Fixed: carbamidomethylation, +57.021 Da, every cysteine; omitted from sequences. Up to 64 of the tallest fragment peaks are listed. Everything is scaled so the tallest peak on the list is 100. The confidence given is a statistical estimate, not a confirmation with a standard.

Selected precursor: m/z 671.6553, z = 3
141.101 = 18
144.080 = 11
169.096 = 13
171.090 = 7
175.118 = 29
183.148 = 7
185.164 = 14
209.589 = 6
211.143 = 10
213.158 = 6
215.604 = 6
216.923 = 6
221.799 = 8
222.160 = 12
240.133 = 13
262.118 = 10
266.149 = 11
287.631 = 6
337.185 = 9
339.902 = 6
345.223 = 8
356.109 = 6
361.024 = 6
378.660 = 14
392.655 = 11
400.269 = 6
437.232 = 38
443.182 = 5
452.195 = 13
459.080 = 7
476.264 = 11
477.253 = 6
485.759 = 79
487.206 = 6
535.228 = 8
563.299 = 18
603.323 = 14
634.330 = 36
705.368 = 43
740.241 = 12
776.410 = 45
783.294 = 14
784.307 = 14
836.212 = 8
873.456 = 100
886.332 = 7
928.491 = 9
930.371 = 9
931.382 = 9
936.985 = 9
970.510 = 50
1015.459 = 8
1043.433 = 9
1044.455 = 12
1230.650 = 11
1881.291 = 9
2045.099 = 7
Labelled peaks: 175.118 is y1, 345.223 is y3, 476.264 is y4, 563.299 is y5, 634.330 is y6, 705.368 is y7, 776.410 is y8, 873.456 is y9, 437.232 is y9²⁺, 970.510 is y10, 485.759 is y10²⁺, 1230.650 is y12, 213.158 is b2, 783.294 is b7, 930.371 is b8, 1043.433 is b9, 477.253 is y10-NH3²⁺, 185.164 is a2, 1015.459 is a9, 141.101 is int PA-CO, 169.096 is int PA, 183.148 is int LP-CO, 211.143 is int LP, 240.133 is int PAA, 266.149 is int PPA, 337.185 is int PPAA, 931.382 is b8 M+1
Putative peptide: VLPGPEHFLPPAAASMGIR + an iron(III) ion in place of three protons (+52.911 Da) (site open)
Est. probability: 0.90
From protein: Pyruvate:ferredoxin oxidoreductase delta subunit (PorD) (porD, A0A0K2G8I3) | Species: Nitrospira moscoviensis

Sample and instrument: The sample under study is from Nitrospira moscoviensis. Sample details: run type: fraction series; strain: M-1; genome: NZ_CP011801.1; material: cells; medium: NOB mineral salts medium with nitrite; setting: membrane bioreactor, steady state; extract: soluble protein fraction, high pH reversed-phase fractionated; fraction: high pH fraction 8. Protease: trypsin. Spectra from Q Exactive.